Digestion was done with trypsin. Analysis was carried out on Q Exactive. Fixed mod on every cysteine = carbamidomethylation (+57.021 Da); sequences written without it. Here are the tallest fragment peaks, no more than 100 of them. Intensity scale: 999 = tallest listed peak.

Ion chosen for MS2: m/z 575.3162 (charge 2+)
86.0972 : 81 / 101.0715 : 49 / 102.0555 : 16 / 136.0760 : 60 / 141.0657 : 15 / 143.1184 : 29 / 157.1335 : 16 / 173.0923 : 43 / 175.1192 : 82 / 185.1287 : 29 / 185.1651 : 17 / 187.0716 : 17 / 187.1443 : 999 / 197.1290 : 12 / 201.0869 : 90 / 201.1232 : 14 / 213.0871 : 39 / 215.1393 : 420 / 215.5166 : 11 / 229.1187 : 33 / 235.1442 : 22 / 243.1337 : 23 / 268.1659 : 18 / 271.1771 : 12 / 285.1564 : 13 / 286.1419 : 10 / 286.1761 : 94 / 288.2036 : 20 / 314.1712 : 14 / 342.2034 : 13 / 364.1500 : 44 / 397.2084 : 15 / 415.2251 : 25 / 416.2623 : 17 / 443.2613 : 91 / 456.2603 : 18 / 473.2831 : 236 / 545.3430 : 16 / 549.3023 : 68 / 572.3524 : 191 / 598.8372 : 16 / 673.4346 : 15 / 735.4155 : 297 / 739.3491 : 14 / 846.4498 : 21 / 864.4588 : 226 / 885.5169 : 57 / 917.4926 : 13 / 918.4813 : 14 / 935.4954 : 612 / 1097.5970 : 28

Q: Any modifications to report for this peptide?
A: No, none.

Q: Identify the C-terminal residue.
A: Arginine (R)

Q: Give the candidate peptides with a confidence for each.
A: TLAEYVGQLR (99%)

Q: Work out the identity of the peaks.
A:
  175.12 y1
  288.20 y2
  416.26 y3
  473.28 y4
  572.35 y5
  735.42 y6
  864.46 y7
  935.50 y8
  215.14 b2
  286.18 b3
  271.18 y2-17
  456.26 y4-17
  846.45 y7-18
  917.49 y8-18
  197.13 b2-18
  268.17 b3-18
  397.21 b4-18
  187.14 a2
  157.13 internal LA-28
  173.09 internal AE-28
  185.13 internal LA
  201.09 internal AE
  285.16 internal VGQ
  314.17 internal LAE
  364.15 internal AEY
  86.10 L/I immonium
  101.07 Q immonium
  102.06 E immonium
  136.08 Y immonium

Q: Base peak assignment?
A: Peak m/z 187.1443 -> a2: the first 2 residues (TL), charge 1+, minus CO.

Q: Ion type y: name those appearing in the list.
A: y1, y2, y3, y4, y5, y6, y7 and y8.

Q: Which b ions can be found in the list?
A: b2 and b3.

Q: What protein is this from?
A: N5-carboxyaminoimidazole ribonucleotide mutase (purE, Q0RB99), residues 41 to 50.